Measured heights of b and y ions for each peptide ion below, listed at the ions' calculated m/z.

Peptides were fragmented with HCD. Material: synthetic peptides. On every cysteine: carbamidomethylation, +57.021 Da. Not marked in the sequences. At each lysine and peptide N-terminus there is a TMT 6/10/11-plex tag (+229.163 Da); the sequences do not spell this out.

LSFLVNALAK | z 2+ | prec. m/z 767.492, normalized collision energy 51
1) 430.286 → 100 = b2
2) 343.254 → 68 = b1
3) 577.355 → 62 = b3
4) 690.439 → 33 = b4
5) 376.276 → 23 = y1
6) 447.313 → 17 = y2
7) 789.507 → 10 = b5
8) 903.550 → 7 = b6
9) 631.434 → 4 = y4
10) 745.477 → 2 = y5
11) 974.587 → 1 = b7

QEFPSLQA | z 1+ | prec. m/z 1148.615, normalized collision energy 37
1) 487.271 → 100 = b2
2) 358.229 → 43 = b1
3) 634.340 → 40 = b3
4) 818.425 → 14 = b5
5) 731.393 → 6 = b4
6) 515.282 → 4 = y5
7) 931.509 → 4 = b6
8) 218.114 → 3 = y2
9) 331.198 → 1 = y3
10) 662.351 → 1 = y6

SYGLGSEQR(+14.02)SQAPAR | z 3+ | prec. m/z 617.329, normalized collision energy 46
1) 175.119 → 100 = y1
2) 537.287 → 100 = b3
3) 317.202 → 51 = b1
4) 707.393 → 49 = b5
5) 650.371 → 37 = b4
6) 172.108 → 36 = y3(2+)
7) 629.337 → 35 = y6
8) 343.209 → 30 = y3
9) 480.266 → 29 = b2
10) 414.246 → 28 = y4
11) 464.260 → 26 = y8(2+)
12) 794.425 → 22 = b6
13) 718.870 → 18 = b11(2+)
14) 542.305 → 14 = y5
15) 923.467 → 13 = b7
16) 600.808 → 6 = y11(2+)
17) 611.325 → 6 = b9(2+)
18) 685.860 → 6 = y13(2+)
19) 246.156 → 5 = y2
20) 754.389 → 5 = b12(2+)
21) 838.434 → 5 = b14(2+)
22) 1051.526 → 5 = b8
23) 572.297 → 4 = y10(2+)
24) 654.841 → 4 = b10(2+)
25) 1200.608 → 4 = y11
26) 400.230 → 2 = y7(2+)

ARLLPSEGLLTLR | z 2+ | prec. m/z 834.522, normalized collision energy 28
1) 175.119 → 100 = y1
2) 672.440 → 58 = y6
3) 985.568 → 49 = y9
4) 583.858 → 48 = b9(2+)
5) 690.924 → 45 = b11(2+)
6) 640.400 → 42 = b10(2+)
7) 1493.925 → 39 = b12
8) 996.604 → 38 = b7
9) 1211.736 → 38 = y11
10) 1098.652 → 29 = y10
11) 457.308 → 26 = b2
12) 683.477 → 22 = b4
13) 747.466 → 20 = b12(2+)
14) 1166.709 → 17 = b9
15) 527.316 → 16 = b8(2+)
16) 1279.794 → 16 = b10
17) 1053.625 → 15 = b8
18) 1380.841 → 15 = b11
19) 301.207 → 12 = b1
20) 684.422 → 11 = y12(2+)
21) 570.393 → 10 = b3
22) 288.203 → 9 = y2
23) 801.483 → 9 = y7
24) 498.806 → 8 = b7(2+)
25) 389.251 → 6 = y3

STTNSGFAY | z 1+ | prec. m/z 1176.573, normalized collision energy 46
1) 317.202 → 100 = b1
2) 418.250 → 55 = b2
3) 633.341 → 34 = b4
4) 519.298 → 27 = b3
5) 720.373 → 11 = b5
6) 182.081 → 7 = y1
7) 777.394 → 5 = b6
8) 253.118 → 3 = y2

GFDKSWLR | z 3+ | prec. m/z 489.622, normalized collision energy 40
1) 175.119 → 100 = y1
2) 497.292 → 54 = b5(2+)
3) 549.287 → 46 = b3
4) 453.776 → 29 = b4(2+)
5) 459.790 → 27 = y5(2+)
6) 590.332 → 24 = b6(2+)
7) 590.837 → 15 = y7(2+)
8) 561.314 → 12 = y4
9) 434.260 → 9 = b2
10) 288.203 → 8 = y2
11) 287.192 → 6 = b1
12) 474.282 → 5 = y3

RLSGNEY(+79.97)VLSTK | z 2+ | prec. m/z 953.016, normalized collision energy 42
1) 376.276 → 100 = y1
2) 386.271 → 78 = b1
3) 564.355 → 70 = y3
4) 477.323 → 47 = y2
5) 677.440 → 39 = y4
6) 757.452 → 29 = b5
7) 886.494 → 29 = b6
8) 499.355 → 15 = b2
9) 586.387 → 14 = b3
10) 643.409 → 14 = b4
11) 565.266 → 13 = b7(2+)
12) 776.508 → 13 = y5
13) 443.751 → 9 = b6(2+)

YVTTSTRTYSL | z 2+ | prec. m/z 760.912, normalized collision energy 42
1) 393.234 → 100 = b1
2) 492.302 → 53 = b2
3) 694.397 → 43 = b4
4) 593.350 → 40 = b3
5) 781.429 → 26 = b5
6) 1128.589 → 19 = y10
7) 219.134 → 16 = y2
8) 1029.521 → 16 = y9
9) 882.477 → 15 = b6
10) 132.102 → 11 = y1
11) 928.473 → 11 = y8
12) 827.426 → 10 = y7
13) 519.793 → 8 = b7(2+)
14) 639.346 → 6 = y5

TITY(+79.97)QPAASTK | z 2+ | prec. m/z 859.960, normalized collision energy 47
1) 331.218 → 100 = b1
2) 444.302 → 48 = b2
3) 545.350 → 40 = b3
4) 376.276 → 32 = y1
5) 803.482 → 24 = y6
6) 564.355 → 22 = y3
7) 477.323 → 20 = y2
8) 635.393 → 16 = y4
9) 788.379 → 10 = b4
10) 916.438 → 8 = b5
11) 706.430 → 7 = y5

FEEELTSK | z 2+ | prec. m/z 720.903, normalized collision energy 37
1) 764.366 → 100 = b4
2) 564.355 → 63 = y3
3) 506.281 → 57 = b2
4) 463.308 → 56 = y2
5) 877.450 → 54 = b5
6) 635.324 → 51 = b3
7) 377.239 → 46 = b1
8) 677.440 → 46 = y4
9) 376.276 → 41 = y1
10) 935.525 → 35 = y6
11) 1064.567 → 34 = y7
12) 806.482 → 32 = y5
13) 978.498 → 28 = b6
14) 1065.530 → 20 = b7

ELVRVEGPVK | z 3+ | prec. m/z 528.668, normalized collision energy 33
1) 478.292 → 100 = b6(2+)
2) 629.418 → 63 = y4
3) 376.276 → 38 = y1
4) 364.237 → 34 = b4(2+)
5) 572.397 → 34 = y3
6) 286.702 → 26 = y3(2+)
7) 613.395 → 23 = y9(2+)
8) 506.803 → 22 = b7(2+)
9) 472.297 → 20 = b2
10) 571.365 → 17 = b3
11) 359.213 → 15 = b1
12) 475.344 → 12 = y2
13) 507.319 → 11 = y7(2+)
14) 758.461 → 11 = y5
15) 315.213 → 10 = y4(2+)
16) 604.864 → 10 = b9(2+)
17) 556.853 → 9 = y8(2+)
18) 857.529 → 6 = y6
19) 413.771 → 5 = b5(2+)
20) 555.329 → 4 = b8(2+)
21) 379.734 → 1 = y5(2+)
22) 429.268 → 1 = y6(2+)

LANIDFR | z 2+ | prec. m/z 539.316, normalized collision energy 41
1) 322.187 → 100 = y2
2) 528.334 → 29 = b3
3) 175.119 → 25 = y1
4) 756.445 → 25 = b5
5) 343.254 → 17 = b1
6) 414.291 → 13 = b2
7) 641.418 → 5 = b4
8) 735.378 → 4 = y6
9) 437.214 → 1 = y3
10) 664.341 → 1 = y5

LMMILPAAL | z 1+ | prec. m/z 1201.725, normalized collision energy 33
1) 605.335 → 100 = b3
2) 718.419 → 75 = b4
3) 474.295 → 47 = b2
4) 343.254 → 28 = b1
5) 831.503 → 27 = b5
6) 371.229 → 8 = y4
7) 484.313 → 2 = y5